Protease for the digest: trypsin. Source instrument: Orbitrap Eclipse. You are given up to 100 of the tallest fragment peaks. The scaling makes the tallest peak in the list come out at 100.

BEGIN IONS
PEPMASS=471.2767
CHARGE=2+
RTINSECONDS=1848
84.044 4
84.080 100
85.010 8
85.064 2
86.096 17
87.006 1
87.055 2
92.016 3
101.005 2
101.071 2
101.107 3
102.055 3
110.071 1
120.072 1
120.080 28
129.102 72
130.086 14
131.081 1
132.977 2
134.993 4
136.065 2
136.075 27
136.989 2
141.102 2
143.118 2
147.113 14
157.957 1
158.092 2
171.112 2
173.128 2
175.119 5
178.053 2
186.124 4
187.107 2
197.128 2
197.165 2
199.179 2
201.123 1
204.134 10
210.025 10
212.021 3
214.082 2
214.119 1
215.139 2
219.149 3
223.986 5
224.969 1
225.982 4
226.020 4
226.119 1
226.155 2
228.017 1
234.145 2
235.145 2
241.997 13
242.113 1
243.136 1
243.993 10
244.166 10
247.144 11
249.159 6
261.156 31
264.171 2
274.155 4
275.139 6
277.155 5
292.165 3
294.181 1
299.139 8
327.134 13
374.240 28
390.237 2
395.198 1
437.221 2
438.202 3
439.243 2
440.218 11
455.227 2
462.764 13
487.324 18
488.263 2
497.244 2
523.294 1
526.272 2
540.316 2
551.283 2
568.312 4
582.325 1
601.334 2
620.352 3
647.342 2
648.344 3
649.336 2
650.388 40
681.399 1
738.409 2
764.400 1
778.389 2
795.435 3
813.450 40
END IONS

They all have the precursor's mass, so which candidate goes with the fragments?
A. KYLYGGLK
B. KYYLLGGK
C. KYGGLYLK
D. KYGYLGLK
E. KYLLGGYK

Choice B, KYYLLGGK. Matched ions (b and y): 7 for A, 13 for B, 5 for C, 5 for D and 5 for E.

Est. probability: 99%
Fragment matches:
* 84.08 = immonium K-NH3
* 129.10 = y1-H2O
* 650.39 = y6
* 813.45 = y7
* 261.16 = y3
* 374.24 = y4
* 136.08 = immonium Y
* 487.32 = y5
* 86.10 = immonium L/I
* 147.11 = y1
* 130.09 = y1-NH3
* 462.76 = p-NH3^2
* 327.13 = internal YY
* 440.22 = internal YYL
* 204.13 = y2
* 244.17 = y5^2
* 299.14 = internal YY-CO
* 249.16 = internal YL-CO
* 275.14 = b2-NH3
* 277.16 = internal YL
* 186.12 = y2-H2O
* 274.16 = b2-H2O
* 568.31 = b4
* 438.20 = b3-NH3
* 292.17 = b2
* 101.11 = a1
* 795.44 = b7
* 187.11 = y2-NH3
* 437.22 = b3-H2O
* 143.12 = internal LG-CO
* 455.23 = b3
* 171.11 = internal LG
* 540.32 = a4
* 264.17 = a2
* 551.28 = b4-NH3
* 390.24 = internal YLL
* 681.40 = b5